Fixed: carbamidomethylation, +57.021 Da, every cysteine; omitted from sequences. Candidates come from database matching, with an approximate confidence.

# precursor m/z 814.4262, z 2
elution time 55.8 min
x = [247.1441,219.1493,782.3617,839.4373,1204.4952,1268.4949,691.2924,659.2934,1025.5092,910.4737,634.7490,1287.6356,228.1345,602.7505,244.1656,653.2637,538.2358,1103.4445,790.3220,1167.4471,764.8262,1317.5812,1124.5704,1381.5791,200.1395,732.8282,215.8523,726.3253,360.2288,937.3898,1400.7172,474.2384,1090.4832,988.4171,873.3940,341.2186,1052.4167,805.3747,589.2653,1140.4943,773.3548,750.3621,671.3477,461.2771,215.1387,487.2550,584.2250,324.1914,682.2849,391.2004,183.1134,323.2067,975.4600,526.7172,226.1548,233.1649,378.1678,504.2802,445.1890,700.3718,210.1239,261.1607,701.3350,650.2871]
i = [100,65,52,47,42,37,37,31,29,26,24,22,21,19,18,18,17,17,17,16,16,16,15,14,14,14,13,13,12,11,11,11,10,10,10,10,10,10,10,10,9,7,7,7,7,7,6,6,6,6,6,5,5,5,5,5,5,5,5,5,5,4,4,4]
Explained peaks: 671.3477 -> y6; 839.4373 -> y8 +PA; 910.4737 -> y9 +A; 1025.5092 -> y10 +D; 1124.5704 -> y11 +V; 1287.6356 -> y12 +Y; 1400.7172 -> y13 +I; 228.1345 -> b2 +QV; 341.2186 -> b3 +I; 504.2802 -> b4 +Y; 210.1239 -> b2-H2O; 323.2067 -> b3-H2O; 324.1914 -> b3-NH3; 487.2550 -> b4-NH3; 700.3718 -> b6-H2O; 200.1395 -> a2; 378.1678 -> internal YVD
Candidate: QVIYVDAPAPENGVR
Match probability: 99%
Modified residues: none | Formula: C72H114N20O23 | Theoretical neutral mass: 1626.8366 Da | Bond coverage: 7 of 14 | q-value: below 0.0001 | Protein match: Basement membrane-specific heparan sulfate proteoglycan core protein (LAMA1, F1MEG3) | Protein's organism: Bos taurus | Precursor neutral mass: 1626.838 Da
Likely also present: VFITDDFHDM[Oxidation]M[Oxidation]PK/2 at m/z 814.36, with 244.1656 -> y2; 247.1441 -> b2; 360.2288 -> b3; 391.2004 -> y3; 461.2771 -> b4; 538.2358 -> y4; 653.2637 -> y5; 790.3220 -> y6; 937.3898 -> y7; 975.4600 -> b8; 1052.4167 -> y8; 1090.4832 -> b9; 1167.4471 -> y9; 1268.4949 -> y10; 1381.5791 -> y11

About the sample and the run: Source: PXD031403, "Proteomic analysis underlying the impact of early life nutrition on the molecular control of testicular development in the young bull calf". The sample originates from Bos taurus. Testis tissue homogenized, digested with PreOmics iST kit; label-free DDA on Q Exactive HF-X with M-Class UPLC, C18 column, 85 min gradient. Experimental condition: material: testes parenchyma. Proteins were cut into peptides with trypsin. Tandem mass spectra were obtained by HCD.